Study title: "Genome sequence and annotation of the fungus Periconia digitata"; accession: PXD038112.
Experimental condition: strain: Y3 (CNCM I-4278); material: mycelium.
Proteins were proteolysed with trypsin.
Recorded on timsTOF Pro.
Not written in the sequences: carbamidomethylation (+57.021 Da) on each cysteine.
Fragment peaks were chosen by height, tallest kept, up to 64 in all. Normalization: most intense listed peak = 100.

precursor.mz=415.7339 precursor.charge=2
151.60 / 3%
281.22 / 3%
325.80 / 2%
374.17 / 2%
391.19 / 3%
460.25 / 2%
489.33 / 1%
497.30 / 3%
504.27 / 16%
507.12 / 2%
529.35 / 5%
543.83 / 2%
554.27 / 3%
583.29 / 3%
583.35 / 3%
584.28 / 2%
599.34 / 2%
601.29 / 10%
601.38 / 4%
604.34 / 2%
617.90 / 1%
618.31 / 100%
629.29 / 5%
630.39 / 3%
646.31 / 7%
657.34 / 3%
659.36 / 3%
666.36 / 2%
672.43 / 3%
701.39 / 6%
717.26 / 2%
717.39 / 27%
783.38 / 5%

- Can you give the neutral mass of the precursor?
  Result 829.453 Da; calc: (m/z − 1.00728) × 2.

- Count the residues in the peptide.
  7 amino acid residues.

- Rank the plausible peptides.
  LVNLTDR
ID confidence: high
Competing matches: none found

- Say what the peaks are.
  374.17 → y3-NH3+
391.19 → y3+
504.27 → y4+
601.29 → y5-NH3+
618.31 → y5+
717.39 → y6+

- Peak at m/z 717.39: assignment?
  The peak at m/z 717.39 is the ion y6+, which here means the last 6 residues (VNLTDR), charge 1+.

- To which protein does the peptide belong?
  Cation/H+ exchanger transmembrane domain-containing protein (PDIGIT_LOCUS10879, A0A9W4ULA0), residues 544 to 550.

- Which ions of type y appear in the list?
  y3, y4, y5 and y6.